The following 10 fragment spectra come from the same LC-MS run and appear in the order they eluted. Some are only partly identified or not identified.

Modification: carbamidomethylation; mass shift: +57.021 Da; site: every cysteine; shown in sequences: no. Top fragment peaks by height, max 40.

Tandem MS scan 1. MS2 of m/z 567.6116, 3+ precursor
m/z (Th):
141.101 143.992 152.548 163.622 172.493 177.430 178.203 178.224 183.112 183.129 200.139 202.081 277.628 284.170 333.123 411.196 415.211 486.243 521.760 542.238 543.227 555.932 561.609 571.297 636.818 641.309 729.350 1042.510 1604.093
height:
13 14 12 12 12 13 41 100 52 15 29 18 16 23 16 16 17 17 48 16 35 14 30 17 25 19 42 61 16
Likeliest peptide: QVSNMVAK(gg)NAEMHK
Probability: 0.90
Molecular formula: C69H117N23O23S2 | Calculated monoisotopic mass: 1699.8134 Da | Precursor error: -0.3 ppm | Backbone bonds with an ion: 6 of 13 | Protein: DNA-dependent protein kinase catalytic subunit (PRKDC, P78527)
Fragment assignments: {"a2": 200.139, "int(SN)": 202.081, "y2": 284.170, "int(SNM)": 333.123, "b4-18": 411.196, "y3": 415.211, "y7^2": 486.243, "y8^2": 521.760, "b5-18": 542.238, "b5-17": 543.227, "prec-18^3": 561.609, "y9^2": 571.297, "y10^2": 636.818, "b6-18": 641.309, "y8": 1042.510}

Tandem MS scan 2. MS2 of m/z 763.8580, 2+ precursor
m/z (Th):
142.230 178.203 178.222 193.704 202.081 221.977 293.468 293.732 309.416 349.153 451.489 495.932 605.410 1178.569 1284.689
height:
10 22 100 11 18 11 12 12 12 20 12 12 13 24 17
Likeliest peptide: SNFSNSADDIK(gg)SK
Probability: 0.55
Also possible: SNFSNSADDIKSK(gg), 0.05
Fragment assignments (best match): {"b2": 202.081, "b3": 349.153, "y10": 1178.569}

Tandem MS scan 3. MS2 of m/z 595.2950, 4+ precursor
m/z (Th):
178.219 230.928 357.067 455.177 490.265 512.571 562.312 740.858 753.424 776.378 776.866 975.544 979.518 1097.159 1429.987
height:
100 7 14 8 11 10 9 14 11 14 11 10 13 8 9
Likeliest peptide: LNQQK(gg)TAEEENPEHVEIQK
Probability: 0.60
Fragment assignments: {"y8^2": 490.265, "y12^2": 740.858, "y6": 753.424, "y13^2": 776.378, "y8": 979.518}

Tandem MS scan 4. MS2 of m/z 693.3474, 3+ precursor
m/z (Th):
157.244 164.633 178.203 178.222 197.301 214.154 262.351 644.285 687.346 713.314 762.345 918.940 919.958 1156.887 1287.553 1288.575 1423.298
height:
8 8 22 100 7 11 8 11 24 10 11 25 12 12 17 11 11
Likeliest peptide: QLSILVHPDK(gg)NQDDADR
Probability: 0.60
Fragment assignments: {"a2": 214.154, "y10^2": 644.285, "prec-18^3": 687.346, "y12^2": 762.345, "y15^2": 918.940, "y10": 1287.553}

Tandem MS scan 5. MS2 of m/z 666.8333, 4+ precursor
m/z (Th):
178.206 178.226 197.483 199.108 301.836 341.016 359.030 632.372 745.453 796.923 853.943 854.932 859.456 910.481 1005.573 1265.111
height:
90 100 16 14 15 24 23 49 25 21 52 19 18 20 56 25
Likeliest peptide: LGEMWNNLNDSEKQPYITK(gg)AAK
Probability: 0.85
Molecular formula: C116H182N32O38S | Calculated monoisotopic mass: 2663.3014 Da | Precursor error: +1.0 ppm | Backbone bonds with an ion: 6 of 21 | Protein: High mobility group protein B3 (HMGB3, O15347)
Fragment assignments: {"y5": 632.372, "y6": 745.453, "y13^2": 796.923, "y14^2": 853.943, "y15^2": 910.481, "y8": 1005.573}

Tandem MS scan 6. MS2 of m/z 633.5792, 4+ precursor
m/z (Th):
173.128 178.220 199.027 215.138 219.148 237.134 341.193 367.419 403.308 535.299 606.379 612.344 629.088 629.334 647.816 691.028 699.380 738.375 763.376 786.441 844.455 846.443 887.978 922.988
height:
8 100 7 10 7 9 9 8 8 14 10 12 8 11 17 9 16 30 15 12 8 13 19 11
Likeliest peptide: QAMLENASDIK(gg)LEKFSISAHGK
Probability: 0.50
Also possible: QAMLENASDIKLEK(gg)FSISAHGK, 0.40
Protein: ATP-binding cassette sub-family F member 1 (ABCF1, Q8NE71)
Fragment assignments (best match): {"y3": 341.193, "y6": 612.344, "prec-18^4": 629.088, "prec-17^4": 629.334, "y7": 699.380, "y13^2": 786.441, "y8": 846.443, "y16^2": 922.988}

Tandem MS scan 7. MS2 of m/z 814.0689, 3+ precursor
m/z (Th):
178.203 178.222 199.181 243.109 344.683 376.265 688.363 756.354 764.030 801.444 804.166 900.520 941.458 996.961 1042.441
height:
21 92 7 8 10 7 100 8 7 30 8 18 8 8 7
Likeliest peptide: GIFNQFQCSSEK(gg)VLPSDTLR
Probability: 0.60
Fragment assignments: {"int(NQ)": 243.109, "y6^2": 344.683, "y6": 688.363, "y7": 801.444, "y8": 900.520}

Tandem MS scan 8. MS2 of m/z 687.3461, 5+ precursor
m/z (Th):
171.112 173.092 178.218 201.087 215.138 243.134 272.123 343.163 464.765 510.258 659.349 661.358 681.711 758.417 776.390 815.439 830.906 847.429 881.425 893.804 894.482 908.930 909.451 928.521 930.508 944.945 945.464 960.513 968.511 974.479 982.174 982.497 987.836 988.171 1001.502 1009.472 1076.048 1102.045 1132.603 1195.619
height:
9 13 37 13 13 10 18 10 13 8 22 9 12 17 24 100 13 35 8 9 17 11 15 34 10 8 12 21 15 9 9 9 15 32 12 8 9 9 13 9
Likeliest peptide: GDVAEGDLIEHFSQFGTVEKAEIIADK(gg)QSGK
Probability: 0.70
Also possible: GDVAEGDLIEHFSQFGTVEKAEIIADKQSGK(gg), 0.20
Protein: Heterogeneous nuclear ribonucleoprotein A0 (HNRNPA0, Q13151)
Fragment assignments (best match): {"b3": 272.123, "b4": 343.163, "y5": 661.358, "y6": 776.390, "y14^2": 815.439, "y7": 847.429, "y16^2": 894.482, "y8": 960.513, "y26^3": 987.836, "y26^3+i": 988.171}

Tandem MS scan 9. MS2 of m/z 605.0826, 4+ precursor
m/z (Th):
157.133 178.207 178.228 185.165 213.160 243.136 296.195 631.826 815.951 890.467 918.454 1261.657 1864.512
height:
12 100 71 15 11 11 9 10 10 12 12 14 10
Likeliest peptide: VLALELFEQITK(gg)GVDYIHSK
Probability: 0.60
Fragment assignments: {"a2": 185.165, "b2": 213.160, "y8": 918.454, "y10": 1261.657}

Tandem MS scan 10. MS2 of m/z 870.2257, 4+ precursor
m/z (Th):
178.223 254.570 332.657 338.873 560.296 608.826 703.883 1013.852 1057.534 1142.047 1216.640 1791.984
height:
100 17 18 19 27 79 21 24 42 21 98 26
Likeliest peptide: LTEVKDELEPLLELVEQGIIPPGK(gg)GSQYLR
Probability: 0.60
Fragment assignments: {"y9^2": 560.296, "y10^2": 608.826, "b9": 1057.534, "y10": 1216.640}

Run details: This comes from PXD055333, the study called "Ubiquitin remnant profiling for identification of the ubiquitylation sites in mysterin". Species sampled: Homo sapiens. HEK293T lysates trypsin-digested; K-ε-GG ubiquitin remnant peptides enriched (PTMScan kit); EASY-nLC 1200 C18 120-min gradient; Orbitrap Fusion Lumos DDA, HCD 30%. Sample conditions: strain: HEK293T; material: cells; genotype: mysterin RING finger mutant (H4014N) overexpression; extract: K-ε-GG ubiquitin remnant peptide enrichment. Protein digestion was performed with trypsin. Fragmentation was carried out by HCD, with Orbitrap Fusion Lumos as the instrument.